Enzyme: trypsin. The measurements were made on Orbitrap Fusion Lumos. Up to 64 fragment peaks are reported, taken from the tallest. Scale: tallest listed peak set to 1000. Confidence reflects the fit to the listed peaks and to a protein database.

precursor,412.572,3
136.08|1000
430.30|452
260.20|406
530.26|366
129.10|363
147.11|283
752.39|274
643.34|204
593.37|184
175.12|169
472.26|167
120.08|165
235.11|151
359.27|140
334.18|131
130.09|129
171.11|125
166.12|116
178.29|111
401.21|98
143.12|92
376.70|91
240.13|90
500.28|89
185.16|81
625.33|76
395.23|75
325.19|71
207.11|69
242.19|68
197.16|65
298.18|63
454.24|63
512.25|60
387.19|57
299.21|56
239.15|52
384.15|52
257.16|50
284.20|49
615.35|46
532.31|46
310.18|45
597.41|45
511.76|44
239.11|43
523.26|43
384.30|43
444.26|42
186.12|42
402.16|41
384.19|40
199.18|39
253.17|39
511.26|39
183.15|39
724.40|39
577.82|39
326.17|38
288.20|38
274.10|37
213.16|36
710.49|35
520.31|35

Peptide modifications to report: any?
Nope.

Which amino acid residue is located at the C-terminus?
K, that is, lysine.

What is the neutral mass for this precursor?
Mass (neutral) 1234.694 Da, computed as (m/z − 1.00728) × 3.

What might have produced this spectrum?
KQTGDLYAVLK
Match probability: 0.99

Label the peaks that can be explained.
120.08 b2-H2O++, 129.10 y1-H2O, 130.09 y1-NH3, 136.08 Imm-Y, 143.12 internal AV-CO, 147.11 y1, 171.11 internal AV, 185.16 internal VL-CO, 207.11 internal YA-CO, 213.16 internal VL, 235.11 internal YA, 239.15 b2-H2O, 240.13 b2-NH3, 242.19 y2-H2O, 257.16 b2, 260.20 y2, 274.10 internal TGD, 284.20 internal AVL, 334.18 internal YAV, 359.27 y3, 387.19 internal TGDL, 402.16 internal QTGD, 430.30 y4, 512.25 b5-H2O, 530.26 b5, 593.37 y5, 615.35 a6, 625.33 b6-H2O, 643.34 b6

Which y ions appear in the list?
y1, y2, y3, y4 and y5.

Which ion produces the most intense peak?
m/z 136.08 corresponds to Imm-Y, i.e. the immonium ion of tyrosine.

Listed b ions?
b2, b5 and b6.